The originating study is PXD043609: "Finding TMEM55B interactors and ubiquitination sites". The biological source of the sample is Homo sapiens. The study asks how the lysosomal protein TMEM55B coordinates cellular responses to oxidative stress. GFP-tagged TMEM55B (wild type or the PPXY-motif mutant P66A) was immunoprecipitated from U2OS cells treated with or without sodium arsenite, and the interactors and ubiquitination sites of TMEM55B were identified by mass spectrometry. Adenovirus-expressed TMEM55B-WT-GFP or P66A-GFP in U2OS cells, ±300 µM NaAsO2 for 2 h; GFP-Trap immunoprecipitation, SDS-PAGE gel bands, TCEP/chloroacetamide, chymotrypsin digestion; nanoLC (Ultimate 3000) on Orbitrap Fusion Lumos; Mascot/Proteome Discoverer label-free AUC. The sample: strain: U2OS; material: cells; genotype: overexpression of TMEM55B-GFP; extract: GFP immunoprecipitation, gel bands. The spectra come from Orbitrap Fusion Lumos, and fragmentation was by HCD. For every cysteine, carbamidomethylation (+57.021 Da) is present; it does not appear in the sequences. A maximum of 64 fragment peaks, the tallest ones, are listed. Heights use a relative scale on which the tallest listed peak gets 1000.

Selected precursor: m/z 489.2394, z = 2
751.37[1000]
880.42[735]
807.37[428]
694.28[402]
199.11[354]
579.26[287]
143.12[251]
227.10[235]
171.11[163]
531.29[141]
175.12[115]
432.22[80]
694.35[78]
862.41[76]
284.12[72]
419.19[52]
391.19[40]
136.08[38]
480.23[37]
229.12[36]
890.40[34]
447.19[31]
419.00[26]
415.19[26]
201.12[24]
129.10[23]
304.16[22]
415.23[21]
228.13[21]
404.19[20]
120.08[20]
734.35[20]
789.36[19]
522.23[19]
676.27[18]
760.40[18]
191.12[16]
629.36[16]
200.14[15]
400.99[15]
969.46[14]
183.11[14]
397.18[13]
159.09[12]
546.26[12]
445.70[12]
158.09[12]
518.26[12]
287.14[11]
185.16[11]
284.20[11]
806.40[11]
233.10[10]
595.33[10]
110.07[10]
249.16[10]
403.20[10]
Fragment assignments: 175.12 = y1 +R, 391.19 = y3 +TD, 522.23 = y4 +M, 579.26 = y5 +G, 694.28 = y6 +D, 807.37 = y7 +I, 404.19 = y7²⁺, 171.11 = b2 +AV, 284.20 = b3 +I, 158.09 = y1-NH3, 676.27 = y6-H2O, 789.36 = y7-H2O, 143.12 = a2, 480.23 = prec-H2O²⁺
Best candidate: AVIDGMTDR
Confidence in the match: near certain, 99%
Share of listed intensity explained: 35%
Bond coverage: 6 of 8
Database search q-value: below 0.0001
Source protein: Tetratricopeptide repeat protein 27 (TTC27, Q6P3X3)
Protein positions: 674-682
Taxon: Homo sapiens
Order taken from the database: A1-V2, T7-D8